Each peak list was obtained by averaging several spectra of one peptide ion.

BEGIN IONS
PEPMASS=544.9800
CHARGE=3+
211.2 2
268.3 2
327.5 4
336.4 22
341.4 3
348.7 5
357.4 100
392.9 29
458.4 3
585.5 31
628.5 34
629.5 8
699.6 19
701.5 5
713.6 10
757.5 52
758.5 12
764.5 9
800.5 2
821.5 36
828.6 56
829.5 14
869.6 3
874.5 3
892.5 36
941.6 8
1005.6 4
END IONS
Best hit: FRKPVIAGDTLIM(ox)R
Probability correct: 0.90
Calculated monoisotopic mass: 1631.9181 Da; Intensity explained: 28%
Ion assignments: y6 (764.5) | y7 +G (821.5) | y8 +A (892.5) | y9 +I (1005.6) | b5 (628.5) | b8 +IAG (869.6) | y8-H2O (874.5) | a6 (713.6) | b5 isotope (629.5)

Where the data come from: Derived from Zea mays. Peptides were fragmented with HCD. Low-resolution MS/MS; allow 0.5 m/z on fragment masses.